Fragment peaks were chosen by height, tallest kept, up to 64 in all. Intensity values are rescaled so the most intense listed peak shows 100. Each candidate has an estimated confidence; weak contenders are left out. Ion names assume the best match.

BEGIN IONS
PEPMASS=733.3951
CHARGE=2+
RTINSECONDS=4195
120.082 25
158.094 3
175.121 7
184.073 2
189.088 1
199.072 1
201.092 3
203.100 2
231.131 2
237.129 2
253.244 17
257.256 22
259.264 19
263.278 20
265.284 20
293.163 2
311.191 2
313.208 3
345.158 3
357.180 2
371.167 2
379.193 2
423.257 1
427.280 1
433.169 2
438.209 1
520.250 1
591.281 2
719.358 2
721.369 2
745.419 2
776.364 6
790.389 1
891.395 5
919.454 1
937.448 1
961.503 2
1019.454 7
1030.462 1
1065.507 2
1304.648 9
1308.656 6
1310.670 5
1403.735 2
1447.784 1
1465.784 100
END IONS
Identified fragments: 175.121 y1 +R, 745.419 y6, 961.503 y8 +SE, 721.369 b4, 937.448 b6 +SE, 1065.507 b7 +Q, 158.094 y1-NH3, 790.389 b5-H2O, 1465.784 precursor
Ranked matches:
1. (tmtpro)-AESESEQLIR - 0.90
Mods: a TMTpro tag on the N-terminus | Explained intensity: 37% | Backbone bonds with an ion: 5 of 9 | Stretches of unproven order: A1-E2, S3-E4, S5-E6

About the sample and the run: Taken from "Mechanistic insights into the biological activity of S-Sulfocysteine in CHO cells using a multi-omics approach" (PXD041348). The biological source of the sample is Cricetulus griseus. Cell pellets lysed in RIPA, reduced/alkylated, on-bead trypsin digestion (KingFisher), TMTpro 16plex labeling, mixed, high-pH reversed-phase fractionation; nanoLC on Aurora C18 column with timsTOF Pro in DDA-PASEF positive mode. Recorded for this sample: run type: fraction series; strain: CHO-K1 GS; material: cells; extract: tryptic peptides, high pH reversed-phase fraction; fraction: fraction 1. The peptides result from digestion with trypsin. The instrument used was timsTOF Pro.